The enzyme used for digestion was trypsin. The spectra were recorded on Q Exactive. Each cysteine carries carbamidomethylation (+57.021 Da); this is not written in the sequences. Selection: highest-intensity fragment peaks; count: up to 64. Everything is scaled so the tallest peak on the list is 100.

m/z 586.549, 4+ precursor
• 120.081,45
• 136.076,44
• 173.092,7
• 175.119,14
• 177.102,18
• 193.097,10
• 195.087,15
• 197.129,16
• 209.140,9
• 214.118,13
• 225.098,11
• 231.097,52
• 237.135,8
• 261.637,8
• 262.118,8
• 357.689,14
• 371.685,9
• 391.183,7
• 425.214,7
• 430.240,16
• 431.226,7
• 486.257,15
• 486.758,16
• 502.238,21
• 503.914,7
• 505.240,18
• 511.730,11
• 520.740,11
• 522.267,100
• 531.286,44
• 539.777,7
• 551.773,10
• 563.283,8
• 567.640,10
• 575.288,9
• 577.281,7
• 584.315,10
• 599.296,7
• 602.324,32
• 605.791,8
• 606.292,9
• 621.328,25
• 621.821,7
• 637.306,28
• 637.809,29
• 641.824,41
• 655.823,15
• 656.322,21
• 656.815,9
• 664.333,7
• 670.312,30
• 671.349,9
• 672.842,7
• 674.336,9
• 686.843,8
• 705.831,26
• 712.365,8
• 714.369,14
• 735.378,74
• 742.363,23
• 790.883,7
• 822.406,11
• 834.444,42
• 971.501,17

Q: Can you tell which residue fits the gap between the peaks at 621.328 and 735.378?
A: Here the gap is 114.050, a match for asparagine (N) with its residue mass of 114.043.

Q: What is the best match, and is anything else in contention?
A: [Gln->pyro-Glu]-QLVSHGHFNVNGVHVNVPSYR
Chance of being right: 99%

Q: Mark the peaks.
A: 522.267 is y4, 735.378 is y6, 120.081 is F immonium, 136.076 is Y immonium, 834.444 is y7, 637.809 is b12²⁺ M+1, 637.306 is b12²⁺, 621.328 is y5, 742.363 is b7, 502.238 is b9²⁺, 505.240 is y4-NH3, 971.501 is y8, 486.758 is y8²⁺ M+1, 197.129 is a2, 195.087 is int. HG, 486.257 is y8²⁺, 175.119 is y1, 714.369 is a7, 214.118 is int. NV, 225.098 is int. SH, 551.773 is b10²⁺, 371.685 is b7²⁺, 209.140 is int. VH-CO, 237.135 is int. VH, 261.637 is y4²⁺, 686.843 is b13²⁺, 262.118 is int. FN, 425.214 is y3, 503.914 is b14³⁺